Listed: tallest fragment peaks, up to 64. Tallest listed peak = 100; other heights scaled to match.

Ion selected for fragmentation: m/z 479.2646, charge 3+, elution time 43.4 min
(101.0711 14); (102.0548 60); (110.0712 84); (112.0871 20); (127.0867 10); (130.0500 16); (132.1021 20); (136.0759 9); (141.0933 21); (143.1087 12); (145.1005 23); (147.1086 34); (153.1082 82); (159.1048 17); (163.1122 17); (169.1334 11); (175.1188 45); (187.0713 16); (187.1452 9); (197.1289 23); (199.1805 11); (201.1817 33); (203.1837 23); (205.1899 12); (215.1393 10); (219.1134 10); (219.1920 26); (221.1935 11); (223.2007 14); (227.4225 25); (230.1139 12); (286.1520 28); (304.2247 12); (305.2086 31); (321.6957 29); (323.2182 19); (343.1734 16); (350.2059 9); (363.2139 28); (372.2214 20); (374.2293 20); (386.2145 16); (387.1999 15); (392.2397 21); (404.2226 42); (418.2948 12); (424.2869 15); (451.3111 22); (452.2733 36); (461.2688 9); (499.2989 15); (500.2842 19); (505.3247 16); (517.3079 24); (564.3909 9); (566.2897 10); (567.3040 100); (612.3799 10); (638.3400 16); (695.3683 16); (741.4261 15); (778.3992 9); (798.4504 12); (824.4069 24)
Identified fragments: no ion series assigned
Call: no peptide assigned

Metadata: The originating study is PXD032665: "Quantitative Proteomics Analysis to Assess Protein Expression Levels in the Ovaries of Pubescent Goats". The analysed material came from Capra hircus. Experimental condition: strain: Anhui white goat; material: ovary; itraq mix: prepubertal and pubertal ovaries. Enzyme: trypsin. Mass spectrometer: Q Exactive HF.